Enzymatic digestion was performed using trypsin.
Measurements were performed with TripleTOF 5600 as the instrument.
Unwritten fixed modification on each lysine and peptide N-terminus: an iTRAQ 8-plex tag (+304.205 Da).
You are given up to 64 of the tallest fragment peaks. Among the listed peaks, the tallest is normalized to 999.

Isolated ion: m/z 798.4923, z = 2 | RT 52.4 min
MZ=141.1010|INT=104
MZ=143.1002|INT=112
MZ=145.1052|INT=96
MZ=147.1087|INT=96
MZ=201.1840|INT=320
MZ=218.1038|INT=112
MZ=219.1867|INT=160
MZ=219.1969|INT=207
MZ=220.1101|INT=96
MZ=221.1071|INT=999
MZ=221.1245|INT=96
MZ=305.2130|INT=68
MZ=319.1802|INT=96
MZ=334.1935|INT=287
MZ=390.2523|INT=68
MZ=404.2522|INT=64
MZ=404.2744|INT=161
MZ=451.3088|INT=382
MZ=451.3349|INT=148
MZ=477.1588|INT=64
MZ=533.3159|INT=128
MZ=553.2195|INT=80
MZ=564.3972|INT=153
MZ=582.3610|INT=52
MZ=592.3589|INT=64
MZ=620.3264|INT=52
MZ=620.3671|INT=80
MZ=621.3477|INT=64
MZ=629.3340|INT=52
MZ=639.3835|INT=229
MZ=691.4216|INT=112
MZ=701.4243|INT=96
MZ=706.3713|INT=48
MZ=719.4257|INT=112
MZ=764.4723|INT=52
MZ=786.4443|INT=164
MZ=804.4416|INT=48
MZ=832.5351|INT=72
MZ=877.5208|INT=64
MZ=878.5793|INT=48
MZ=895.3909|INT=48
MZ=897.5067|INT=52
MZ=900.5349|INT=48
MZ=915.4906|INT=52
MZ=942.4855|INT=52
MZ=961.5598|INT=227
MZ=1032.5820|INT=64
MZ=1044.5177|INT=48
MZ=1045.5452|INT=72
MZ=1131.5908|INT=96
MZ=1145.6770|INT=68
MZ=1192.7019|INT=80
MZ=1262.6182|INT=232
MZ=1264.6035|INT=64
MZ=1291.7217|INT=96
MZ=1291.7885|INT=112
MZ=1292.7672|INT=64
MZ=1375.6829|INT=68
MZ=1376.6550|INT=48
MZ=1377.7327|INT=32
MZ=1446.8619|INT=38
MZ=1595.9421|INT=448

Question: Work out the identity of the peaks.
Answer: 305.2130 tag ion, 404.2744 b1, 451.3088 y1, 533.3159 b2, 564.3972 y2, 592.3589 a3, 620.3671 b3, 691.4216 a4, 701.4243 b4-H2O, 719.4257 b4, 764.4723 y4, 832.5351 b5, 961.5598 b6, 1032.5820 b7, 1145.6770 b8, 1192.7019 y8

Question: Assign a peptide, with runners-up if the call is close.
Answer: VESVIEALK
Confidence: firm, 99%

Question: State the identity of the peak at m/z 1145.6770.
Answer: The ion observed at m/z 1145.6770 is b8. It represents the first 8 residues (VESVIEAL), charge 1+.

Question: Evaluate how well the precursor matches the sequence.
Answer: The computed m/z is 798.4950; the error is therefore -3.4 ppm.

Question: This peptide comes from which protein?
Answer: AsnC family transcriptional regulator (TEU_00375, A0A097QR03), residues 15 to 23.